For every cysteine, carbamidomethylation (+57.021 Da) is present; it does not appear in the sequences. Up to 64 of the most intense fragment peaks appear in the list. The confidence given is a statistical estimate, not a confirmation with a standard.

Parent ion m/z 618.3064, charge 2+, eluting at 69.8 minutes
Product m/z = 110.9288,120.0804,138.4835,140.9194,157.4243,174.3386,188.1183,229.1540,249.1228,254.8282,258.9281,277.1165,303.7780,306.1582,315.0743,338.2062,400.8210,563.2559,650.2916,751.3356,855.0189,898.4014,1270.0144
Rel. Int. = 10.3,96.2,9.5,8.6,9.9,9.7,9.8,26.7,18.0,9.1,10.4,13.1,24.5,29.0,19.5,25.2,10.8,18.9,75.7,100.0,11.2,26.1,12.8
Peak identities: 306.16 -> y2 | 563.26 -> y5 | 650.29 -> y6 | 751.34 -> y7 | 898.40 -> y8 | 338.21 -> b3 | 249.12 -> int FT | 120.08 -> immonium F
Likeliest peptide: (-17.03)-QLLFTSGAEMR
Confidence: 99%
Calculated monoisotopic mass: 1234.6016 Da | Precursor mass error: -2.7 ppm | Matched intensity: 67% | Cleavages seen: 5 of 10 | Protein match: Fructose-bisphosphate aldolase (LOC116288771, A0A6P8H7K2)

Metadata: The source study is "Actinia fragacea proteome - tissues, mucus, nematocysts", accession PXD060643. Organism(s): Actinia fragacea. Enzyme used for proteolysis: trypsin. Mass spectrometer: Q Exactive HF. Fragmentation method: HCD.